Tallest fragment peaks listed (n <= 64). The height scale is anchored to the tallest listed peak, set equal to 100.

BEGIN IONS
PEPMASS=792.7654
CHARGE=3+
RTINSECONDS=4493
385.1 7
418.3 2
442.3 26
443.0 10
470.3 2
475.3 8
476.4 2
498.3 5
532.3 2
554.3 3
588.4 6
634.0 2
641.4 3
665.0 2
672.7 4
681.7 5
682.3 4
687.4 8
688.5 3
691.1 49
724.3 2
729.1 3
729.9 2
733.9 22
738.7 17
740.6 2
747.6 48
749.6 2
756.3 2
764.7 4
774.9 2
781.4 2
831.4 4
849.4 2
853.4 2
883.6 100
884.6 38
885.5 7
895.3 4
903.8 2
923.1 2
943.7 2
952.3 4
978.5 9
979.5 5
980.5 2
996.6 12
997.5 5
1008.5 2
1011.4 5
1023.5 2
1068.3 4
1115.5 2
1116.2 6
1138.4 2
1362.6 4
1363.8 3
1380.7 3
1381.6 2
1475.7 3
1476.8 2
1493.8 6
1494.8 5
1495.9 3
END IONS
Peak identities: 418.3: y4+, 442.3: y9++, 475.3: y5+, 476.4: y5+ isotope, 554.3: b5-NH3+, 588.4: y6+, 687.4: y7+, 688.5: y7+ isotope, 691.1: y14++ or b12++, 738.7: b13-H2O++ or b13-NH3++, 747.6: b13++, 831.4: b7-H2O+, 849.4: b7+, 883.6: y9+, 884.6: y9+ isotope, 978.5: b8-H2O+, 979.5: b8-H2O+ isotope, 996.6: y10+, 997.5: y10+ isotope, 1362.6: b12-H2O+, 1363.8: b12-H2O+ isotope, 1475.7: b13-H2O+, 1476.8: b13-H2O+ isotope, 1493.8: b13+, 1494.8: b13+ isotope
Suggested sequence: ELLSKYDFPGDDIPVVIGSALK
Certainty: 0.99
Lower-ranked matches: none in contention
PTMs: none
Elemental formula: C110H174N24O34
Theoretical neutral mass: 2375.2624 Da
Protein match: Elongation factor Tu (tuf, A0A1E7YQP0)
Position in protein: 156-177
Order not fixed by the main ion series: E1-D7, F8-D12, P14-V15, S19-K22

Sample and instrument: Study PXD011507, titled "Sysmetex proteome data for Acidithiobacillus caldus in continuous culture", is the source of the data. organism=Acidithiobacillus caldus. The protein sample was treated with trypsin for digestion. The fragmentation method was CID, and the measurements were made on LTQ Orbitrap Elite. Fragment m/z values are accurate only to about 0.5.